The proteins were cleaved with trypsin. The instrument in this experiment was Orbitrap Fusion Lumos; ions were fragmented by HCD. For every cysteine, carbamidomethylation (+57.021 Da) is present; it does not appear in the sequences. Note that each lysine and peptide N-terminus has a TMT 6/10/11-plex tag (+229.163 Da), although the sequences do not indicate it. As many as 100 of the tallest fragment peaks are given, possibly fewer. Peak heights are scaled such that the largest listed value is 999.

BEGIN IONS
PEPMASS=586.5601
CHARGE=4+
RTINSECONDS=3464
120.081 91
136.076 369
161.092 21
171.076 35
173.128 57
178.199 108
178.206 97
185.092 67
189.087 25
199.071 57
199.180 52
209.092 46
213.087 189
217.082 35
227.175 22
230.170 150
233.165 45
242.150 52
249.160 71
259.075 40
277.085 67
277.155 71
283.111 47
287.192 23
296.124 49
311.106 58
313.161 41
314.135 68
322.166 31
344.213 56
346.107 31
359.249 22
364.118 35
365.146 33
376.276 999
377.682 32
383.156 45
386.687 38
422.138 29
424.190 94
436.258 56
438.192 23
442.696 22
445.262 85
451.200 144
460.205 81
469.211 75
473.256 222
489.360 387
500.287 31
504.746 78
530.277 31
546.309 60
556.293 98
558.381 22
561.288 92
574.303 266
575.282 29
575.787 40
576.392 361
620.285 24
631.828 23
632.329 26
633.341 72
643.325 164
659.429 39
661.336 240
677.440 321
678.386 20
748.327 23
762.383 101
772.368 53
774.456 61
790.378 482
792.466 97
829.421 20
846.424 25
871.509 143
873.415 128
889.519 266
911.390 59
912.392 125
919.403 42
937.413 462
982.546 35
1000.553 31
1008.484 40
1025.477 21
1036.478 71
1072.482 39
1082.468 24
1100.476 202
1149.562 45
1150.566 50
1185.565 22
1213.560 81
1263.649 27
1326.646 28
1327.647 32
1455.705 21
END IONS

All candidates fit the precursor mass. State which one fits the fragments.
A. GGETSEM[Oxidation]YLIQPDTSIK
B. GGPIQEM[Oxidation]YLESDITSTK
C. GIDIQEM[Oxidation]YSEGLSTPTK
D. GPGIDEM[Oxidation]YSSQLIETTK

GGETSEM[Oxidation]YLIQPDTSIK, choice A. Match counts for b and y ions: 17 for A, 3 for B, 2 for C and 2 for D.

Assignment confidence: secure
Matched peaks: 376.276 = y1; 790.378 = b6; 937.413 = b7; 489.360 = y2; 136.076 = Imm-Y; 576.392 = y3; 677.440 = y4; 574.303 = b4; 889.519 = y6; 661.336 = b5; 473.256 = b3; 1100.476 = b8; 213.087 = int PD; 643.325 = b5-18; 230.170 = cleaved tag; 871.509 = y6-18; 873.415 = b7-64; 762.383 = a6; 556.293 = b4-18; 792.466 = y5; 424.190 = int M[Oxidation]YL; 445.262 = y6^2+; 1213.560 = b9; 633.341 = a5; 249.160 = int YL-28; 1036.478 = b8-64; 277.155 = int YL; 314.135 = int PDT; 185.092 = int PD-28; 277.085 = int EM[Oxidation]; 774.456 = y5-18; 546.309 = a4; 311.106 = int M[Oxidation]Y; 199.071 = int SE-18; 436.258 = y6-18^2+; 344.213 = b2; 772.368 = b6-18; 242.150 = int IQ; 199.180 = int LI-28; 1150.566 = b9-64 M+1; 296.124 = int PDT-18; 283.111 = int M[Oxidation]Y-28; 1149.562 = b9-64; 919.403 = b7-18; 259.075 = int EM[Oxidation]-18; 1072.482 = a8; 659.429 = y4-18; 364.118 = int SEM[Oxidation]; 171.076 = int TS-18; 217.082 = int SE; 1327.647 = b10 M+1; 346.107 = int SEM[Oxidation]-18; 500.287 = y7-18^2+; 1000.553 = y7-17; 1326.646 = b10; 189.087 = int TS; 1082.468 = b8-18; 287.192 = b1; 359.249 = y1-17; 558.381 = y3-18; 1185.565 = a9; 227.175 = int LI; 161.092 = int TS-28